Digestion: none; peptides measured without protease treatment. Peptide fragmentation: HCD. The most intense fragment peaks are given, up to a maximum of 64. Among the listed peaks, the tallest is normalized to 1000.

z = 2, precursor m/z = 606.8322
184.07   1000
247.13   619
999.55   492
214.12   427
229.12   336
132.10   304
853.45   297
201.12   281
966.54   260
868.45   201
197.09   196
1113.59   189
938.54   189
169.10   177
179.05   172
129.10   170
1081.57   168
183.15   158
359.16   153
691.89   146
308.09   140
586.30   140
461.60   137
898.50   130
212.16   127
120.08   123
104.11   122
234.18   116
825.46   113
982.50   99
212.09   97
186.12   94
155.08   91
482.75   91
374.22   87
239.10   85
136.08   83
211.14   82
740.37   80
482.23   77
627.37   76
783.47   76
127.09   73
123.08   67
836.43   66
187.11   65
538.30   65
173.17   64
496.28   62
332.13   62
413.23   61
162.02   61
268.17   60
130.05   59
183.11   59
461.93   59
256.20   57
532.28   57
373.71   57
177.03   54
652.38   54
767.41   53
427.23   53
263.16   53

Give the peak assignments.
ion	m/z
internal PG-28	127.09
y(1)	132.10
internal PG	155.08
a(2)	186.12
b(2)-17	197.09
b(2)	214.12
y(2)-18	229.12
y(2)	247.13
internal PGL	268.17
b(8)^2+	427.23
internal PGLLD	496.28
b(10)-18^2+	532.28
b(5)	586.30
y(6)	627.37
b(7)	740.37
y(7)	783.47
a(8)	825.46
b(8)-17	836.43
b(8)	853.45
y(8)	898.50
a(9)	938.54
b(9)	966.54
y(9)	999.55
b(10)	1081.57
y(10)	1113.59

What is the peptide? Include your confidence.
  VNTDRPGLLDL (secure)

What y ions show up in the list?
y1, y2, y6, y7, y8, y9 and y10.

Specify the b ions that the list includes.
b2, b5, b7, b8, b9 and b10.

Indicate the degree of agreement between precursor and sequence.
m/z (calc) = 606.8328; error = -1.0 ppm.